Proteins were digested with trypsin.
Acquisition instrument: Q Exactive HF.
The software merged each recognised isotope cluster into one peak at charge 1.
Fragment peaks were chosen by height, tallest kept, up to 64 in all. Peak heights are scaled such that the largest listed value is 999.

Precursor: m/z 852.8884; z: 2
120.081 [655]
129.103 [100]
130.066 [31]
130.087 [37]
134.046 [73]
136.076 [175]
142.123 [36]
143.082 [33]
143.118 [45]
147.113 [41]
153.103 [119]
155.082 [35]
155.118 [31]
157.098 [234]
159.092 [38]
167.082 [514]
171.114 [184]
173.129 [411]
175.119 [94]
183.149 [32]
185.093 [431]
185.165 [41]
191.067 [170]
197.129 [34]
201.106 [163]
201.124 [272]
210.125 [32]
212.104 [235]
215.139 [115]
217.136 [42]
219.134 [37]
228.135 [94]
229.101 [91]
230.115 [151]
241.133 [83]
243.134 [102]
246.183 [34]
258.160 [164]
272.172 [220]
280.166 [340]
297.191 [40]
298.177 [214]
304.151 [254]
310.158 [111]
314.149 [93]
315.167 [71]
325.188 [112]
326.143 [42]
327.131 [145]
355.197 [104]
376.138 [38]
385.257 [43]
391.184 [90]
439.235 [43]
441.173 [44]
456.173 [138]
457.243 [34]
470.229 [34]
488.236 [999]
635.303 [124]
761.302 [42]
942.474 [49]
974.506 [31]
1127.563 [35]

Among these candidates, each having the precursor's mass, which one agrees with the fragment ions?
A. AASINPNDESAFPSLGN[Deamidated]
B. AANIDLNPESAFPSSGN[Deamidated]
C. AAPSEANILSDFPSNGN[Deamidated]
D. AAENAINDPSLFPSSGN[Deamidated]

Answer: A
Tally of matched b and y ions: 9 for A, 3 for B, 3 for C and 3 for D.

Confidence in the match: 99%
Annotation: 134.046 (y1), 191.067 (y2), 304.151 (y3), 391.184 (y4), 488.236 (y5), 635.303 (y6), 143.082 (b2), 230.115 (b3), 457.243 (b5), 470.229 (y5-H2O), 212.104 (b3-H2O), 325.188 (b4-H2O), 439.235 (b5-H2O), 280.166 (internal-PSL-H2O), 298.177 (internal-PSL), 315.167 (internal-SIN), 327.131 (internal-PND), 355.197 (internal-PSLG), 441.173 (internal-NPND), 456.173 (internal-PNDE), 120.081 (immonium F)